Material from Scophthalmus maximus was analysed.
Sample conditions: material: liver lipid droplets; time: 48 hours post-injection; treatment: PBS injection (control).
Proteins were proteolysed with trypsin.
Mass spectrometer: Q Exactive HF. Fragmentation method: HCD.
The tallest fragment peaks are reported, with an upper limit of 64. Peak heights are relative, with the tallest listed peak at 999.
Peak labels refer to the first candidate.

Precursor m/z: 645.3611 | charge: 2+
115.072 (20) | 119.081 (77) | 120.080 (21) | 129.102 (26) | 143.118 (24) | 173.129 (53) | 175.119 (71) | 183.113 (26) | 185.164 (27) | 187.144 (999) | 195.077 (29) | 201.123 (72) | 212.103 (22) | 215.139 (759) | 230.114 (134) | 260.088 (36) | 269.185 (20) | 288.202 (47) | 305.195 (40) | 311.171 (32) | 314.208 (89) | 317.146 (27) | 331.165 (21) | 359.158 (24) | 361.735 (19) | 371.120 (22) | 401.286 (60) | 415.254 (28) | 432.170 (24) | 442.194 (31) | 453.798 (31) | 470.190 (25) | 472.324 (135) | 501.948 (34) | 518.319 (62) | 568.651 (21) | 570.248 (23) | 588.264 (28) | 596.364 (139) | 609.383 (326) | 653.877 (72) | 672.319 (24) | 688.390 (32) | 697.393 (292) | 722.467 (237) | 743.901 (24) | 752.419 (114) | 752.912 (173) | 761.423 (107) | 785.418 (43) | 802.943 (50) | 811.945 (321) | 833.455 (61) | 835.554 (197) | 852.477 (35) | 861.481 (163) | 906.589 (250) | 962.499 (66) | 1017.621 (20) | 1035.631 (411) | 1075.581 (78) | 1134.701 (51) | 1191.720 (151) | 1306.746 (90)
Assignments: {"175.119": "y1", "288.202": "y2", "401.286": "y3", "472.324": "y4", "833.455": "y7", "962.499": "y8", "1075.581": "y9", "215.139": "b2", "187.144": "a2"}
First choice: TLLETMEALLR (confidence 99%)